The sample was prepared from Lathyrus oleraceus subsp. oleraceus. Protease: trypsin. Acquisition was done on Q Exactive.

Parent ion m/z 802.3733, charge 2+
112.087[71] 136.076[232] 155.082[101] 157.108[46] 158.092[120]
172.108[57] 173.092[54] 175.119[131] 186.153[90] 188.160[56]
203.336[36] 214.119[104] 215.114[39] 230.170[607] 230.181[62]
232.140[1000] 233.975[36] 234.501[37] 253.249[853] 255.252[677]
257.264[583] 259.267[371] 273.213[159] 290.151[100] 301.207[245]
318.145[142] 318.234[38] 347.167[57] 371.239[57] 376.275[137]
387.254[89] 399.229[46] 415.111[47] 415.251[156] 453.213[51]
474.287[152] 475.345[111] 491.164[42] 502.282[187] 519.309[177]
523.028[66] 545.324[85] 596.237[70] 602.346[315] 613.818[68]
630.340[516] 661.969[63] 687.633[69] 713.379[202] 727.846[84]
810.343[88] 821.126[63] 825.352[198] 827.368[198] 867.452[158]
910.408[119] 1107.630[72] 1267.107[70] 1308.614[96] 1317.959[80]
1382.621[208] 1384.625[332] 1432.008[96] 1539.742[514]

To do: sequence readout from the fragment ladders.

The 2+ precursor ion, m/z 802.3733, has neutral mass 1602.732 Da.

For the y series, read from the C-terminus and start from water plus a proton (19.018):
y1 175.119: +156.101 = R
y2 232.140: +57.021 = G
y3 347.167: +115.027 = D
y 827.368: +480.201 = a stretch of undetermined residues
Final y -> MH+: 776.37 = a stretch of undetermined residues

b series, read from the N-terminus, starting from a proton (1.007):
b1 301.207: +300.200 = A with the terminal +229.16
b2 415.251: +114.044 = N
b3 502.282: +87.031 = S
b4 630.340: +128.058 = Q

From b 630.340, y 827.368 and the neutral mass: 147.04 = M(+15.99)

That gives (+229.16)-ANSQM(+15.99){480.201}DGR; these steps do not settle the rest.

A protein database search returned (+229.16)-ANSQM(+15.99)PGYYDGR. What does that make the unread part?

PGYY weighs 480.201, for the gap of 480.201.
Total: 1602.730 Da calculated, 1602.732 Da from the precursor.

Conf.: 99%
Marked peaks: 112.087 -> imm(R-NH3), 136.076 -> imm(Y), 157.108 -> y1-H2O, 158.092 -> y1-NH3, 175.119 -> y1, 215.114 -> y2-NH3, 230.170 -> cleaved tag, 232.140 -> y2, 273.213 -> a1, 301.207 -> b1, 318.145 -> int. PGY, 347.167 -> y3, 387.254 -> a2, 415.251 -> b2, 474.287 -> a3, 502.282 -> b3, 596.237 -> int. PGYYD, 602.346 -> a4, 630.340 -> b4, 713.379 -> b5-CH4SO, 810.343 -> y7-NH3, 827.368 -> y7, 867.452 -> b7-CH4SO, 910.408 -> y8-CH4SO, 1308.614 -> b10-CH4SO